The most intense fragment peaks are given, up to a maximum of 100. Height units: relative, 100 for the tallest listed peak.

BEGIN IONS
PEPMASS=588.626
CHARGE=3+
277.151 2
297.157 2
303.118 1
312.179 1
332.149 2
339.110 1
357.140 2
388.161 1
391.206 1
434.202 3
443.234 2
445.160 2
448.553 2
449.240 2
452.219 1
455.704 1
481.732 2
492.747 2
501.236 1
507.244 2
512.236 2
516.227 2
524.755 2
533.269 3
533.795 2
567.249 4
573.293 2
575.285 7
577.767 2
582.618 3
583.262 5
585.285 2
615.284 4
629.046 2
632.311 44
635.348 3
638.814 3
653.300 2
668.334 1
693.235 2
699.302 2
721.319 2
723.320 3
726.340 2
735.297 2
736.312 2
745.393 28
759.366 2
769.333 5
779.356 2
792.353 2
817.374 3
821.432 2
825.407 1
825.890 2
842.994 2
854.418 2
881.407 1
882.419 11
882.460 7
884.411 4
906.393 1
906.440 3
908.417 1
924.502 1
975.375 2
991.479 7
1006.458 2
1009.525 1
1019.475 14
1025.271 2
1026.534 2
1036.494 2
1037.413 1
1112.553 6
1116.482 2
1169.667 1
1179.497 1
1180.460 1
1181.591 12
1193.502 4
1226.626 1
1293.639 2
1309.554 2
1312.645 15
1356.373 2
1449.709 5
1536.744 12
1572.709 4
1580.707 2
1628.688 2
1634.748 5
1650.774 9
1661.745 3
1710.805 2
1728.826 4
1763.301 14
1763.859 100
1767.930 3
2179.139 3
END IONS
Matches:
#1 LNSHMN(+0.98)ALHLGSQANR - 0.99
PTMs: deamidation on N6; Formula: C72H118N26O24S; Monoisotopic mass: 1762.8533 Da; Matched intensity: 66%; Cleavages seen: 12 of 15; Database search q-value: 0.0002; Protein: Glucose-6-phosphate 1-dehydrogenase (G6PD, P11413); Residues: 121-136; Protein's organism: Homo sapiens; Measured neutral mass: 1762.856 Da; Order taken from the database: Q13-R16
Peak identities:
- 575.285: y5
- 632.311: y6
- 745.393: y7
- 882.460: y8
- 533.795: y10 2+
- 1181.591: y11
- 1312.645: y12
- 1449.709: y13
- 1536.744: y14
- 1650.774: y15
- 825.890: y15 2+
- 452.219: b4
- 583.262: b5
- 769.333: b7
- 882.419: b8
- 1019.475: b9
- 638.814: b12 2+
- 615.284: y6-NH3
- 817.374: y15-NH3 2+
- 297.157: b3-H2O
- 501.236: b9-H2O 2+
- 1572.709: b15-NH3
- 854.418: a8
- 991.479: a9
- 582.618: parent-H2O 3+
- 1763.859: parent

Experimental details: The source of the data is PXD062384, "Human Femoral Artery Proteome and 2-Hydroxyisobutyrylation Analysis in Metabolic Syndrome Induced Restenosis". The sample comes from Homo sapiens. Proteins were subjected to digestion with trypsin. The instrument used was timsTOF Pro. Fragments with a clear isotope pattern were recalculated as singly charged ions.